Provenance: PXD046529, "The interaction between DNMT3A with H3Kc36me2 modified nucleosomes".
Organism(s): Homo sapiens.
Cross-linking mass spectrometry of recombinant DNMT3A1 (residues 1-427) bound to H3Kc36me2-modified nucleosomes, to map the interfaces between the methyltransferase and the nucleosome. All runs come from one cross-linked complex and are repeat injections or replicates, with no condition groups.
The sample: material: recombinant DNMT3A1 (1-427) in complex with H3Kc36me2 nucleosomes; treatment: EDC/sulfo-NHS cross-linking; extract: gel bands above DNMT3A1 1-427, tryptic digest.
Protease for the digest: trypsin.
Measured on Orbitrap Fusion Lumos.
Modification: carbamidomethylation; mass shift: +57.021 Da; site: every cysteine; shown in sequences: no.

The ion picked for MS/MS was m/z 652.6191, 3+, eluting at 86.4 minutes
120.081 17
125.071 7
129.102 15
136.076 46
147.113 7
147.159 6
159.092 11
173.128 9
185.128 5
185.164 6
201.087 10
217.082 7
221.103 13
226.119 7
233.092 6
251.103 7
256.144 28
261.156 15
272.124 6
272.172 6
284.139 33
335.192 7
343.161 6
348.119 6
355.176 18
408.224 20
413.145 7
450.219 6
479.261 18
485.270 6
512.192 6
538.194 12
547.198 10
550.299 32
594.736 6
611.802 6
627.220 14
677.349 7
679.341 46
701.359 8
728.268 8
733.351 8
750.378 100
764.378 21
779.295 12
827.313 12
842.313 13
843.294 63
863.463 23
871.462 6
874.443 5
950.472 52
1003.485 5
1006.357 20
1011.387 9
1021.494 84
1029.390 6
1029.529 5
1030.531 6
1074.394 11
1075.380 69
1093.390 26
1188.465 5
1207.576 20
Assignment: [Acetyl]-HM[Oxidation]NADTDYSIAEAAFNK 0.65; or another sequence or form 0.35
Neutral mass: 1954.835 Da
Fragment annotation:
120.081: imm(F)
129.102: y1-H2O
136.076: imm(Y)
147.113: y1
185.128: int IA
201.087: int AE
217.082: int DT
233.092: int YS-H2O
251.103: int YS
261.156: y2
272.124: int AEA
343.161: int AEAA
408.224: y3
413.145: b7-H2O++
479.261: y4
512.192: b4
538.194: b9-H2O++
547.198: b9++
550.299: y5
594.736: b10-H2O++
627.220: b5
679.341: y6
728.268: b6
733.351: y7-NH3
750.378: y7
779.295: b7-CH4SO
843.294: b7
863.463: y8
1006.357: b8
1029.390: b9-CH4SO
1075.380: b9-H2O
1093.390: b9
1188.465: b10-H2O